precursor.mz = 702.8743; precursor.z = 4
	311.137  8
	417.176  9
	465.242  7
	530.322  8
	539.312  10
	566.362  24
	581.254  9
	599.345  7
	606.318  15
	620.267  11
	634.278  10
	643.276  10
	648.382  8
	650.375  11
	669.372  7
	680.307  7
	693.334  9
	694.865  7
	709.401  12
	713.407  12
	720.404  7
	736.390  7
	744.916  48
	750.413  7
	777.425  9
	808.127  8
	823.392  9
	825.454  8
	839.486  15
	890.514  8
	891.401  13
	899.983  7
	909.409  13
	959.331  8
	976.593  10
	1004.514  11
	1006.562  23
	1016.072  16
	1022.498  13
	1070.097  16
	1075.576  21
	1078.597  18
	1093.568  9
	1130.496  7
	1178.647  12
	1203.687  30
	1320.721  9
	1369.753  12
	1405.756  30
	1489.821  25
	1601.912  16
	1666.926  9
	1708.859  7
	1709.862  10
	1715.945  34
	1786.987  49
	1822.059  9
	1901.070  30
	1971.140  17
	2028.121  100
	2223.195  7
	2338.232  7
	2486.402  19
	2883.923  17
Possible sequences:
1. FASFEAQGALANIAVDKANLEIMTKR [99%]
PTMs: none
Formula: C124H202N34O38S
Theoretical neutral mass: 2807.4640 Da
Matched intensity: 47%
Protein match: HLA class II histocompatibility antigen, DR alpha chain (HLA-DRA, P01903)
Residues: 76-101
Organism: Homo sapiens
Measured neutral mass: 2807.468 Da
Fragment ions:
m/z 648.38: y(5)
m/z 709.40: y(12)^2
m/z 736.39: y(13)-NH3^2
m/z 744.92: y(13)^2
m/z 777.43: y(6)
m/z 890.51: y(7)
m/z 891.40: b(9)-H2O
m/z 909.41: b(9)
m/z 1022.50: b(10)
m/z 1070.10: y(20)-NH3^2
m/z 1075.58: y(9)
m/z 1078.60: y(20)^2
m/z 1178.65: y(22)^2
m/z 1203.69: y(10)
m/z 1601.91: y(14)
m/z 1715.95: y(15)
m/z 1786.99: y(16)
m/z 1971.14: y(18)
m/z 2028.12: y(19)
m/z 2338.23: y(22)-H2O

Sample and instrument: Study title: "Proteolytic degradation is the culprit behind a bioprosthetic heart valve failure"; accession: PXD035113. Species: Homo sapiens. Proteins were subjected to digestion with trypsin. Instrument for these spectra: maXis.